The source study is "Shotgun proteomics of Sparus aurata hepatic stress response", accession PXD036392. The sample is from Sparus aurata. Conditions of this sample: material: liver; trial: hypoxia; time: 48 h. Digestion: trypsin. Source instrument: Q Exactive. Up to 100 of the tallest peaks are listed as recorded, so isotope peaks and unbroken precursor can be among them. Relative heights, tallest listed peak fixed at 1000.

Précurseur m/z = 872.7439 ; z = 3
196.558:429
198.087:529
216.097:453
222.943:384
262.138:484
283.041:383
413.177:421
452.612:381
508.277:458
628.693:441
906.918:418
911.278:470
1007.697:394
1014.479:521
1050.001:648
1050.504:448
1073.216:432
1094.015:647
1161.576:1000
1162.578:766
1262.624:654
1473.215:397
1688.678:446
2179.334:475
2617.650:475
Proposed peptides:
#1 AGSSQSAGASAGADHVTPEADGALFVDK - fairly confident
Mods: none; Chemical formula: C109H170N32O43; Calculated mass: 2615.2100 Da; Share of listed intensity explained: 51%; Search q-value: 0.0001; From protein: PYD and CARD domain containing (LOC115567534, A0A671Y486); Location: 91-118; Neutral mass: 2615.210 Da; Order taken from the database: A1-S3, S4-S6, G8-V16, P18-L24, F25-V26, D27-K28
Peak labels: 262.138 is y2 | 508.277 is y4 | 1161.576 is y11 | 1262.624 is y12 | 1014.479 is y21++ | 1050.001 is y22++ | 216.097 is b3 | 198.087 is b3-H2O | 413.177 is b5-H2O | 1050.504 is y22++ 13C | 1162.578 is y11 13C